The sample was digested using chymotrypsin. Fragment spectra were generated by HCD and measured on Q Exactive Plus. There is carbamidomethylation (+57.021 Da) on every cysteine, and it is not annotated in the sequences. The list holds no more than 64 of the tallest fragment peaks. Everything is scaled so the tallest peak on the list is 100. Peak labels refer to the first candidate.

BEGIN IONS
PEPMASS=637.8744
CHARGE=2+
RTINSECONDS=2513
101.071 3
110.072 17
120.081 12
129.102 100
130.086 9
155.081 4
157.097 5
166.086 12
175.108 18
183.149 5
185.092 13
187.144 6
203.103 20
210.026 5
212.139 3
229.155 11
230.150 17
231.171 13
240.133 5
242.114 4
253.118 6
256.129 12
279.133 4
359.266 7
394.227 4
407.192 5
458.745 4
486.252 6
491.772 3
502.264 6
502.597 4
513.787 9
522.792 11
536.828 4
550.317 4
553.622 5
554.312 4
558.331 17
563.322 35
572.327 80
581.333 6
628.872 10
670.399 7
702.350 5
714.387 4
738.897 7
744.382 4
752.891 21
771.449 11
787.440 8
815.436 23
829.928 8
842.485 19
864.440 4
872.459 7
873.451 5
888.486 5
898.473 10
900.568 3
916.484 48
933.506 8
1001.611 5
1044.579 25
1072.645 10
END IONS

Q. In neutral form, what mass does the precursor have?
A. The expression (m/z − 1.00728) × 2 evaluates to 1273.734 Da.

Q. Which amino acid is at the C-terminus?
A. L/I, that is, leucine or isoleucine.

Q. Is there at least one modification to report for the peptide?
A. No.

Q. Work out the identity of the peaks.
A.
175.108  a2
185.092  b2-H2O
203.103  b2
212.139  int. TK-H2O
230.150  int. TK
231.171  y2
256.129  b3-H2O
359.266  y3
458.745  b9++
513.787  b10-H2O++
522.792  b10++
536.828  y10++
563.322  b11-H2O++
572.327  b11++
628.872  precursor-H2O++
702.350  b7
787.440  a8
815.436  b8
888.486  a9
898.473  b9-H2O
900.568  y8
916.484  b9
1001.611  y9
1044.579  b10
1072.645  y10

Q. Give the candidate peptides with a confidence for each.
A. TTATGRNITKVL - secure, 99%

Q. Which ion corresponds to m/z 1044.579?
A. That's b10 at m/z 1044.579, in other words the first 10 residues (TTATGRNITK), charge 1+.

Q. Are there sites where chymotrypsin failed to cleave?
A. None.

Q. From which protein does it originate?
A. Methylcrotonoyl-CoA carboxylase subunit alpha, mitochondrial (MCCC1, Q96RQ3), residues 42 to 53.

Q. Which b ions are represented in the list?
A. b2, b7, b8, b9, b10 and b11.